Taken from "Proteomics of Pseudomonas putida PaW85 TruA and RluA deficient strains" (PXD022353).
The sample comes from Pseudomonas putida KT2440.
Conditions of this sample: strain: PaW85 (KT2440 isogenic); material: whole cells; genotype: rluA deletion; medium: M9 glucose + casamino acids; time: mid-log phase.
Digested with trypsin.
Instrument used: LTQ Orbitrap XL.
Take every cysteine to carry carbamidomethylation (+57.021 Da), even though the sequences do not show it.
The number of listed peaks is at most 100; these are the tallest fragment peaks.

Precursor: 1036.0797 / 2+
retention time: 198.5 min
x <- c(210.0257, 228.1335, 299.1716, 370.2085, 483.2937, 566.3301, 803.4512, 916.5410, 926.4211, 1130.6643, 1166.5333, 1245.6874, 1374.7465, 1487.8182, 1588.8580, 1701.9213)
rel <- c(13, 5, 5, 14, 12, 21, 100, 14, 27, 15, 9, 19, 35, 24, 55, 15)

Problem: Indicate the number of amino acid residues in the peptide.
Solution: Residue count: 20.

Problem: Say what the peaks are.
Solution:
y7+	803.4512
y8+ +L	916.5410
y10+ +TL	1130.6643
y11+ +D	1245.6874
y12+ +E	1374.7465
y13+ +I	1487.8182
y14+ +T	1588.8580
y15+ +L	1701.9213
b3+ +AGV	228.1335
b4+ +A	299.1716
b5+ +A	370.2085
b6+ +L	483.2937
b7-H2O+	566.3301

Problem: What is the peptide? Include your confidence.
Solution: AGVAALTIEDTLLPAQFGRK, 99%

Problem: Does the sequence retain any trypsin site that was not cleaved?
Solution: The sequence shows 1: after R19.

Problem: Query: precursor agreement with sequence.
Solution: Theory gives m/z 1036.0809; the error is then -1.2 ppm.

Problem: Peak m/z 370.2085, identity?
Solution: You are looking at b5+ at m/z 370.2085, which corresponds to the first 5 residues (AGVAA), charge 1+.